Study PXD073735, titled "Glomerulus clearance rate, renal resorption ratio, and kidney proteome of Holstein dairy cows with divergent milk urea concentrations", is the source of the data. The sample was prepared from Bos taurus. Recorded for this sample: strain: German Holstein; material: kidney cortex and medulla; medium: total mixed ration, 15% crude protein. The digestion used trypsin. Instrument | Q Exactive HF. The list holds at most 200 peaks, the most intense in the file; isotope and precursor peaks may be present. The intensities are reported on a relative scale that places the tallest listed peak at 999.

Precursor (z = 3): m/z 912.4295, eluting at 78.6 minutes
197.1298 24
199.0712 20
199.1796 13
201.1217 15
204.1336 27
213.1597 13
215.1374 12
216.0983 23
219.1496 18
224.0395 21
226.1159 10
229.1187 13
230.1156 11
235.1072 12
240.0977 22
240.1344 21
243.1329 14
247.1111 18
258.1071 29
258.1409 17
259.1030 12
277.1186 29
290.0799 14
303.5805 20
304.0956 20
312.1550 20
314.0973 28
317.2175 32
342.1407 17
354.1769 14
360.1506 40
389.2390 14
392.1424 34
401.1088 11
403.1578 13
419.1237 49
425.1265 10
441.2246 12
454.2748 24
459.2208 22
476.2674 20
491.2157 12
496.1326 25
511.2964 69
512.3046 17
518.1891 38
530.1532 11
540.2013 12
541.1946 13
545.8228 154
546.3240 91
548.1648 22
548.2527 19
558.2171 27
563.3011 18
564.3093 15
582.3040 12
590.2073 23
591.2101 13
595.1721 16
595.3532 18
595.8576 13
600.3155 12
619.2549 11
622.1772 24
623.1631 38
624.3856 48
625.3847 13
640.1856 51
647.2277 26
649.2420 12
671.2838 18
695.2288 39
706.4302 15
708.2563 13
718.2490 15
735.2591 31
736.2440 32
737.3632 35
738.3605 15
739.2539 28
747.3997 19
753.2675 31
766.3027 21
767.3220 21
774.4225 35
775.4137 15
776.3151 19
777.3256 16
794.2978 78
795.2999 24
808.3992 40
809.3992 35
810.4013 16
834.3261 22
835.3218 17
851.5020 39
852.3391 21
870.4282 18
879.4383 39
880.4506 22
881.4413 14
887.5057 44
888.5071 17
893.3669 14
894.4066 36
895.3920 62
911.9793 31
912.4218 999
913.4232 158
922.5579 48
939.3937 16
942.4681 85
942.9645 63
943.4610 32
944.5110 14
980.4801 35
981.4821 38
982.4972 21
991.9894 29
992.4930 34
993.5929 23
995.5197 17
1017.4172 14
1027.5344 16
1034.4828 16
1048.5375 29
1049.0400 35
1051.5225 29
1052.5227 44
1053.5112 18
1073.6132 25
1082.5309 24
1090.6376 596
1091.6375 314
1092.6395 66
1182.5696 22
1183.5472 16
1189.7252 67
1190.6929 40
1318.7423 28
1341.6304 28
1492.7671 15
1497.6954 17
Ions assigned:
m/z 204.1336: y2 +GK
m/z 317.2175: y3 +L
m/z 454.2748: y4 +H
m/z 511.2964: y5 +G
m/z 624.3856: y6 +L
m/z 851.5020: y8 +NI
m/z 922.5579: y9 +A
m/z 993.5929: y10 +A
m/z 1090.6376: y11 +P
m/z 545.8228: y11^2
m/z 595.3532: y12^2 +V
m/z 1318.7423: y13 +E
m/z 1492.7671: y14 +C[Propionamide]
m/z 942.4681: y17^2 +FED
m/z 991.9894: y18^2 +V
m/z 1048.5375: y19^2 +L
m/z 259.1030: b3 +GSN
m/z 360.1506: b4 +T
m/z 640.1856: b6 +C[Trioxidation]E
m/z 753.2675: b7 +L
m/z 852.3391: b8 +V
m/z 1073.6132: y11-NH3
m/z 342.1407: b4-H2O
m/z 622.1772: b6-H2O
m/z 623.1631: b6-NH3
m/z 735.2591: b7-H2O
m/z 736.2440: b7-NH3
m/z 834.3261: b8-H2O
m/z 912.4218: p^3
m/z 197.1298: int VP
m/z 201.1217: int EV-CO
m/z 213.1597: int LV
m/z 215.1374: int EL-CO
m/z 216.0983: int NT
m/z 229.1187: int EV
m/z 240.1344: int PAA
m/z 243.1329: int EL
m/z 277.1186: int FE
m/z 290.0799: int DC[Propionamide]
m/z 304.0956: int C[Propionamide]E
m/z 354.1769: int PAAN
m/z 392.1424: int FED
m/z 401.1088: int EDC[Propionamide]-H2O
m/z 419.1237: int EDC[Propionamide]
m/z 491.2157: int VFED
m/z 496.1326: int NTC[Trioxidation]E
m/z 518.1891: int DC[Propionamide]EV
m/z 548.1648: int EDC[Propionamide]E
m/z 512.3046: y5 iso1
m/z 546.3240: y11^2 iso1
m/z 595.8576: y12^2 iso1
m/z 625.3847: y6 iso1
m/z 942.9645: y17^2 iso1
m/z 943.4610: y17^2 iso2
m/z 992.4930: y18^2 iso1
m/z 1049.0400: y19^2 iso1
m/z 1091.6375: y11 iso1
m/z 1092.6395: y11 iso2
Plausible peptides:
1. GSNTC[Trioxidation]ELVFEDC[Propionamide]EVPAANILGHLGK: 0.90
Chemical formula: C115H183N31O42S2
Precursor error: +3.2 ppm
Share of listed intensity explained: 64%
Cleavages seen: 17 of 24